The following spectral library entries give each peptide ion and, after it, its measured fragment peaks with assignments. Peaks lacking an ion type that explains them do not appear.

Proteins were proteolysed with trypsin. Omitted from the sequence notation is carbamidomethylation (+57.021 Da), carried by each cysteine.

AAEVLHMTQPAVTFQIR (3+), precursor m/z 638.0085
101.071 <8> imm(Q)
110.071 <10> imm(H)
115.087 <21> a2
120.081 <18> imm(F)
141.102 <16> int(PA-CO)
143.081 <22> b2
169.097 <25> int(PA)
175.119 <13> y1
268.165 <9> int(PAV)
272.123 <14> b3
348.192 <12> int(VTF)
416.260 <11> y3
466.271 <14> y8 2+
563.328 <31> y4
621.334 <16> b6
664.376 <100> y5
752.374 <17> b7
763.446 <84> y6
834.481 <32> y7
835.409 <14> b8-H2O
853.421 <14> b8
931.533 <78> y8
963.470 <18> b9-H2O
981.479 <42> b9
Certainty: firm

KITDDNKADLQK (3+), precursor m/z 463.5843
101.071 <6> imm(Q)
129.102 <100> y1-H2O
130.086 <20> y1-NH3
147.113 <24> y1
225.159 <6> b2-NH3
257.160 <7> y2-H2O
258.145 <12> y2-NH3
275.172 <7> y2
388.254 <11> y3
408.732 <10> y7 2+
503.282 <14> y4
565.770 <7> y10-NH3 2+
573.288 <9> b5
574.325 <25> y5
630.823 <6> y11 2+
702.411 <6> y6
Certainty: firm

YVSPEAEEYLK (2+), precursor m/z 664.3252
129.102 <4> y1-H2O
130.086 <5> y1-NH3
136.076 <70> imm(Y)
147.113 <8> y1
157.097 <9> int(SP-CO)
185.092 <9> int(SP)
227.103 <6> int(PE)
235.144 <100> a2
260.197 <4> y2
263.139 <35> b2
298.139 <5> int(PEA)
314.134 <4> int(SPE)
350.171 <10> b3
423.259 <8> y3
427.181 <5> int(PEAE)
489.742 <39> y8 2+
524.253 <4> y9-H2O 2+
533.258 <8> y9 2+
552.301 <9> y4
556.223 <6> int(PEAEE)
681.345 <7> y5
719.285 <7> int(PEAEEY)
752.382 <25> y6
863.413 <4> y7-H2O
881.423 <20> y7
978.477 <41> y8
1047.498 <4> y9-H2O
1065.508 <63> y9
Certainty: firm

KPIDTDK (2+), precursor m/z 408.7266
101.108 <4> a1
129.102 <61> y1-H2O
130.086 <18> y1-NH3
147.113 <26> y1
183.149 <19> int(PI-CO)
209.128 <3> b2-NH3
211.144 <10> int(PI)
226.155 <5> b2
244.129 <3> y2-H2O
262.140 <8> y2
321.229 <6> b3-H2O
326.171 <16> int(PID)
344.679 <20> y6 2+
363.187 <25> y3
399.720 <3> p-H2O 2+
400.213 <12> p-NH3 2+
427.218 <6> int(PIDT)
454.266 <4> b4
460.203 <5> y4-H2O
478.214 <29> y4
542.245 <21> int(PIDTD)
591.298 <21> y5
652.331 <4> b6-H2O
670.340 <15> b6
688.351 <100> y6
Certainty: firm